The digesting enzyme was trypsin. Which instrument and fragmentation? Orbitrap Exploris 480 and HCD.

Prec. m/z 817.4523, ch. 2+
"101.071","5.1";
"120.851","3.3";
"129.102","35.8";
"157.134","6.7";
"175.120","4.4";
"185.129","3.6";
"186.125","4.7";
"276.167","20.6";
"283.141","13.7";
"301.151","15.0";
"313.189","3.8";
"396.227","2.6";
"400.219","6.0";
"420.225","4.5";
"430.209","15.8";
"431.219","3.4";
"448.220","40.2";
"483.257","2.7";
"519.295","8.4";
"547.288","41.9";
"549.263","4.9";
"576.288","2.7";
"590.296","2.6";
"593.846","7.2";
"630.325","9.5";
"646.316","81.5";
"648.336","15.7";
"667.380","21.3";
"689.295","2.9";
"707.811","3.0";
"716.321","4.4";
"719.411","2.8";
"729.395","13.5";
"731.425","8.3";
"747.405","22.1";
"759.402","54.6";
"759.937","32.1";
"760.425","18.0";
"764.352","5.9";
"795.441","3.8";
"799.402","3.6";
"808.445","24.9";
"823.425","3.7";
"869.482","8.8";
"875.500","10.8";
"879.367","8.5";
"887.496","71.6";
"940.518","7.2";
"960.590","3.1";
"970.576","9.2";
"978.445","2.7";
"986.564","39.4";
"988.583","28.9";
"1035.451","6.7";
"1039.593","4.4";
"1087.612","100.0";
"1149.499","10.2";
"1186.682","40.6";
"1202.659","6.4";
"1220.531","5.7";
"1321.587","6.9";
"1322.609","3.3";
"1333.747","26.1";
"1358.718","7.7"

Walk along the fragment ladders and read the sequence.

The precursor ion (m/z 817.4523, charge 2+) has a neutral mass of 1632.890 Da.

Series: y; read from: C-terminus; start: water plus a proton (19.018):
y1 175.120: +156.102 = R
y2 276.167: +101.047 = T
y(n) 549.263: +273.096 = a gap (could be S + W, in either order)
y(n) 646.316: +97.053 = P
y(n) 759.402: +113.086 = L/I
y(n) 887.496: +128.094 = K
y(n) 986.564: +99.068 = V
y(n) 1087.612: +101.048 = T
y(n) 1186.682: +99.070 = V
y(n) 1333.747: +147.065 = F
The last y ion falls 300.15 short of MH+, which corresponds to a gap (residues unknown)

We read the b series from the N-terminus, starting from a proton (1.007):
b(n) 301.151: +300.144 = a gap (residues unknown)
b(n) 448.220: +147.069 = F
b(n) 547.288: +99.068 = V
b(n) 648.336: +101.048 = T
b(n) 747.405: +99.069 = V
b(n) 875.500: +128.095 = K
b(n) 988.583: +113.083 = L/I

What the steps support is <gap 300.144>FVTVKLP<gap 273.096>TR; they leave the rest open. Leu and Ile weigh the same, so both are written L.

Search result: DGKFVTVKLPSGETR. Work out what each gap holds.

- DGK: calculated 300.143, observed 300.144
- SGE: calculated 273.096, observed 273.096
Whole peptide: calculated 1632.884 Da, measured 1632.890.

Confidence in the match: 99%
Peak labels: 175.120 y1, 276.167 y2, 549.263 y5, 646.316 y6, 759.402 y7, 887.496 y8, 986.564 y9, 1087.612 y10, 1186.682 y11, 593.846 y11^2, 1333.747 y12, 667.380 y12^2, 731.425 y13^2, 759.937 y14^2, 301.151 b3, 448.220 b4, 547.288 b5, 648.336 b6, 747.405 b7, 875.500 b8, 988.583 b9, 869.482 y8-H2O, 283.141 b3-H2O, 430.209 b4-H2O, 630.325 b6-H2O, 729.395 b7-H2O, 970.576 b9-H2O, 420.225 a4, 519.295 a5, 719.411 a7, 960.590 a9, 808.445 p-H2O^2, 186.125 internal-GK